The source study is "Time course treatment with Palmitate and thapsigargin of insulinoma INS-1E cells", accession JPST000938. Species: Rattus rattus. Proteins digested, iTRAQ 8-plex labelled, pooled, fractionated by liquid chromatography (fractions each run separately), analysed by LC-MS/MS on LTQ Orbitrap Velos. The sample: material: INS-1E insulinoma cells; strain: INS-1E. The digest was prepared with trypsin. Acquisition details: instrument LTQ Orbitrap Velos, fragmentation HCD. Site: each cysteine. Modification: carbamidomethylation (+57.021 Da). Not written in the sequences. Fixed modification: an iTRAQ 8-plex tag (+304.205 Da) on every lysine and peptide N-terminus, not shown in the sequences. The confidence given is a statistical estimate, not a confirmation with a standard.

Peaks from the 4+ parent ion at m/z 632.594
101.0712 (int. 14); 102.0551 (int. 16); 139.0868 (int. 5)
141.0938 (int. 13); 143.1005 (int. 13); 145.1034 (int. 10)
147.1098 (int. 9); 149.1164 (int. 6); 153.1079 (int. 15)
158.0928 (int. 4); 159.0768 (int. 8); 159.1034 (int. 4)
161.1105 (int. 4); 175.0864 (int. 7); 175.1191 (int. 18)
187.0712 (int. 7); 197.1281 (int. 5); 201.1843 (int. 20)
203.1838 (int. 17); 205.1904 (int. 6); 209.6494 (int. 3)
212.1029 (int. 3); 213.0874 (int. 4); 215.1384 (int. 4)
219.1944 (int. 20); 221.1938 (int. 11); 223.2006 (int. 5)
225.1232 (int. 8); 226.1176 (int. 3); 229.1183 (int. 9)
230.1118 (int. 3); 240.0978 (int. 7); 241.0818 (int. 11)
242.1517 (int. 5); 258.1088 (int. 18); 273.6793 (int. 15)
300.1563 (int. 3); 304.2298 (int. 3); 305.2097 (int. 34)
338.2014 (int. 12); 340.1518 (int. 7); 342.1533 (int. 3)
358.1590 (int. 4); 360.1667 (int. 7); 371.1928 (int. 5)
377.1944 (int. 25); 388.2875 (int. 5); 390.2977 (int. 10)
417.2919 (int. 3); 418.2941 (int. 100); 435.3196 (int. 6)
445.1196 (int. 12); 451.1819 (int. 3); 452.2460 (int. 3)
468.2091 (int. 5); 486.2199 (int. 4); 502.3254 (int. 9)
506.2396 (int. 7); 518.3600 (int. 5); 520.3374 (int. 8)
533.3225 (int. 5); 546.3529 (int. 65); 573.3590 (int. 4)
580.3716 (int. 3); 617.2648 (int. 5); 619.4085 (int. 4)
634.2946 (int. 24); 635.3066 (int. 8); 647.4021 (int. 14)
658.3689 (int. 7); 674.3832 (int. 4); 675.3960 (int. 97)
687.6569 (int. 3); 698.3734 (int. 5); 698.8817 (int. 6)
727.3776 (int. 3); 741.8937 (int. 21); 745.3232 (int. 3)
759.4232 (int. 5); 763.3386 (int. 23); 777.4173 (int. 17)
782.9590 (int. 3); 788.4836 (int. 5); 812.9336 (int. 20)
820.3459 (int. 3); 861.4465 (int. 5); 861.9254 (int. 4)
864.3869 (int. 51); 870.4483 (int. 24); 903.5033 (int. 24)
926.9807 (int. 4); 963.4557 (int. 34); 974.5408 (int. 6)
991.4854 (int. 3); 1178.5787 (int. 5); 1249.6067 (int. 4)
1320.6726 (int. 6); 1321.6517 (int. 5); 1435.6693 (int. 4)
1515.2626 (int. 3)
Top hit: LQELDAASKVTEQEW(ox)R (confidence 90%)
PTMs: oxidation on W15; Chemical formula: C96[13C]14H179N29[15N]2O36; Cleavages seen: 15 of 15; Protein: Clathrin light chain B (Cltb, P08082); Residues whose order the peaks leave open: none
Interpreted peaks:
y1 175.1191
y2 377.1944
y3 506.2396
y4 634.2946
y5 763.3386
y6 864.3869
y7 963.4557
y8^2 698.3734
y9^2 741.8937
y10^2 777.4173
y11^2 812.9336
y12^2 870.4483
y13^2 926.9807
b1 418.2941
b2 546.3529
b3 675.3960
b4 788.4836
b5 903.5033
b6 974.5408
b9^2 782.9590
y1-NH3 158.0928
y2-NH3 360.1667
y4-NH3 617.2648
y5-H2O 745.3232
y12-H2O^2 861.4465
y12-NH3^2 861.9254
b3-NH3 658.3689
a1 390.2977
a2 518.3600
a3 647.4021
internal AS 159.0768
internal DA 187.0712
internal AAS-H2O 212.1029
internal LD 229.1183
internal AAS 230.1118
internal QE-H2O 240.0978
internal QE 258.1088
internal LDA 300.1563
internal ELD-H2O 340.1518
internal ELD 358.1590
internal QEL 371.1928
internal QELD 486.2199
internal SK-H2O 502.3254
internal SK 520.3374
internal SKV 619.4085
Q immonium 101.0712
E immonium 102.0551
cleaved tag 305.2097
y4 M+1 635.3066
y8^2 M+1 698.8817